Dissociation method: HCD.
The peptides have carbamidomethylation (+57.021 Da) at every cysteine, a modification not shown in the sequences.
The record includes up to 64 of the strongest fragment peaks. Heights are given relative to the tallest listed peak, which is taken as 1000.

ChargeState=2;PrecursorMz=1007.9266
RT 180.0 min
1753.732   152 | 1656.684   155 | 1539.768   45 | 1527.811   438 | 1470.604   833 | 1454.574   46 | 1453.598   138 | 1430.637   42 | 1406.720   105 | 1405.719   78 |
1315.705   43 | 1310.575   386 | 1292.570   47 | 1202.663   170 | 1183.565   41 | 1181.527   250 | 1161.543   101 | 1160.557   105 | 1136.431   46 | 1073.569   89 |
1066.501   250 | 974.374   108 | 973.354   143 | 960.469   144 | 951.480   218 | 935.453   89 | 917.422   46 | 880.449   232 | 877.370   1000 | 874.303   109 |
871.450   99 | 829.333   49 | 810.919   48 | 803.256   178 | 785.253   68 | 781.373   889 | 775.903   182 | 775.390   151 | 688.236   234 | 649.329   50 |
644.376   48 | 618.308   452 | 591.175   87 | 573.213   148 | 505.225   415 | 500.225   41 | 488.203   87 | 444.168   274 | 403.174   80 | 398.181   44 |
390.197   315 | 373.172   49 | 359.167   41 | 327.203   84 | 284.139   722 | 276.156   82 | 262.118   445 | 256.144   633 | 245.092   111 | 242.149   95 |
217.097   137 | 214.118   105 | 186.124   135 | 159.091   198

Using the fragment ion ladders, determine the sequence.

The precursor sits at m/z 1007.9266 with charge 2+, so the neutral mass is 2013.839 Da.

y series, C-terminal end first, starting from the mass of water plus a proton (19.018):
y2 276.156: +257.138 = a mass that would fit E + K, or R + T
y3 390.197: +114.041 = N
y4 505.225: +115.028 = D
y5 618.308: +113.083 = L/I
y6 781.373: +163.065 = Y
y7 880.449: +99.076 = V
y8 951.480: +71.031 = A
y9 1066.501: +115.021 = D
y10 1181.527: +115.026 = D
y11 1310.575: +129.048 = E
y12 1470.604: +160.029 = C(+57.02)
y13 1656.684: +186.080 = W
y14 1753.732: +97.048 = P
From the final y ion to the full peptide (MH+): 261.11 = a mass that would fit F + N

Stepping through the b ions from the N-terminus, beginning from a proton (1.007):
b2 262.118: +261.111 = a mass that would fit F + N
b3 359.167: +97.049 = P

These singly charged ions give only part of the sequence: <261.111>PWCEDDAVYLDN<257.138>. Each L may be isoleucine.

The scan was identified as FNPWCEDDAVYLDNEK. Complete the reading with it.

261.111 = FN (calculated 261.111)
257.138 = EK (calculated 257.138)
Total: 2013.841 Da calculated, 2013.839 Da from the precursor.

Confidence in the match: secure
Interpreted peaks: W immonium at 159.091 | b2-NH3 at 245.092 | int PW-CO at 256.144 | b2 at 262.118 | y2 at 276.156 | int PW at 284.139 | b3 at 359.167 | y3-NH3 at 373.172 | y3 at 390.197 | int NPW at 398.181 | int PWC at 444.168 | y4-NH3 at 488.203 | y4 at 505.225 | int PWCE at 573.213 | y5 at 618.308 | int PWCED at 688.236 | y6 at 781.373 | y14²⁺ at 877.370 | y7 at 880.449 | y8 at 951.480 | y9 at 1066.501 | y10 at 1181.527 | y11-H2O at 1292.570 | y11 at 1310.575 | y12 at 1470.604 | y13 at 1656.684 | y14 at 1753.732